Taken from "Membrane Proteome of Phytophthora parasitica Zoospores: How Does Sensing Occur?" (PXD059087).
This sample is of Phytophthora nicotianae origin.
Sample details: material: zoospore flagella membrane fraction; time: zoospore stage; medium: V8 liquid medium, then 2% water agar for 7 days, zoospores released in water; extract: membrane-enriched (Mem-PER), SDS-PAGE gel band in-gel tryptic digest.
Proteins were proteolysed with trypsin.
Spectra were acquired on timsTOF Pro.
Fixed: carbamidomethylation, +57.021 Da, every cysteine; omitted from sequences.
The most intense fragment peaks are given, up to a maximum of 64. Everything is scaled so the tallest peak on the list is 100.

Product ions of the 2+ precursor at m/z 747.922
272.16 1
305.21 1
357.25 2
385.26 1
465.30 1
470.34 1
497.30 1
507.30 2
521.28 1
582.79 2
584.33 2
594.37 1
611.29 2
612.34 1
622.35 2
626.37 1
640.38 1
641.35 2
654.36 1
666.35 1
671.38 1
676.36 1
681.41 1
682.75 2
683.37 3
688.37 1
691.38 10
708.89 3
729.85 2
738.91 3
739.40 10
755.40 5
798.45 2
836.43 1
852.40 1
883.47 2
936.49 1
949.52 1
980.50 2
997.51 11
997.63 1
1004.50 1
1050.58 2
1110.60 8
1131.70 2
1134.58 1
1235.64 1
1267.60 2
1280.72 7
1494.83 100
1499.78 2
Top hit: LTGLLNQTAHGELK - 99%
Theoretical neutral mass: 1493.8202 Da
Explained intensity: 76%
Backbone bonds with an ion: 9 of 13
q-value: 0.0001
Observed mass: 1493.829 Da
Order not shown by the fragments: A9-E12, L13-K14
Ion assignments:
272.16 1 b3
305.21 1 none
357.25 2 none
385.26 1 none
465.30 1 none
470.34 1 none
497.30 1 none
507.30 2 none
521.28 1 none
582.79 2 none
584.33 2 none
594.37 1 b6-H2O
611.29 2 none
612.34 1 y11(2+)
622.35 2 none
626.37 1 none
640.38 1 none
641.35 2 none
654.36 1 y6
666.35 1 b13-NH3(2+)
671.38 1 none
676.36 1 none
681.41 1 none
682.75 2 none
683.37 3 none
688.37 1 none
691.38 10 y13(2+)
708.89 3 none
729.85 2 none
738.91 3 parent-H2O(2+)
739.40 10 parent-NH3(2+)
755.40 5 y7
798.45 2 none
836.43 1 none
852.40 1 none
883.47 2 y8
936.49 1 none
949.52 1 none
980.50 2 y9-NH3
997.51 11 y9
997.63 1 none
1004.50 1 none
1050.58 2 none
1110.60 8 y10
1131.70 2 none
1134.58 1 none
1235.64 1 b12
1267.60 2 none
1280.72 7 y12
1494.83 100 parent
1499.78 2 none